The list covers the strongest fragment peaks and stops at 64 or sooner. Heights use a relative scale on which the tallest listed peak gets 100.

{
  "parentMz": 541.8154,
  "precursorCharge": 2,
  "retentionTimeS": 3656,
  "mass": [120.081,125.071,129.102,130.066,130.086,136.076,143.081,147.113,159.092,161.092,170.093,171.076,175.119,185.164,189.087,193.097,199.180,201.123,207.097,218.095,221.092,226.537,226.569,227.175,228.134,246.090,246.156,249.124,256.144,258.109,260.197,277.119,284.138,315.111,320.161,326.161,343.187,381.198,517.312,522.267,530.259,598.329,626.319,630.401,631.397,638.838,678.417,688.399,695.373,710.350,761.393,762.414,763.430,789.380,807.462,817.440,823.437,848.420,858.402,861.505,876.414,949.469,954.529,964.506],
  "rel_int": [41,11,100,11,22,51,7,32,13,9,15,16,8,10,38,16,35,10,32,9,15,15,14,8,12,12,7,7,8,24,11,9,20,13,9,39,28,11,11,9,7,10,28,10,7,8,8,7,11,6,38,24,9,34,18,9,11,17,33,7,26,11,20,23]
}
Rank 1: KFEFASIIK (prob. 90%)
Modifications: none; Formula: C53H83N11O13; Mass error: -0.9 ppm; Matched intensity: 23%; Backbone bonds with an ion: 6 of 8; Organism: Fervidobacterium pennivorans; Neutral mass: 1081.616 Da; Order not fixed by the main ion series: F4-S6
Fragment annotation: {"120.081": "immonium F", "129.102": "y1-H2O", "130.086": "y1-NH3", "147.113": "y1", "260.197": "y2", "678.417": "y6", "710.350": "b6", "807.462": "y7", "823.437": "b7", "954.529": "y8"}

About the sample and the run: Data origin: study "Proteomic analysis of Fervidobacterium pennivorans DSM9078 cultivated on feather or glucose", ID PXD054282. The biological source of the sample is Fervidobacterium pennivorans DSM 9078. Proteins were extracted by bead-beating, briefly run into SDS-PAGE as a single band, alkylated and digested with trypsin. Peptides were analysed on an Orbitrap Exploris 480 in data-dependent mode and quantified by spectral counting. Experimental condition: strain: DSM 9078; genome: CP003260. enzyme=trypsin. Analysis was carried out on Orbitrap Exploris 480.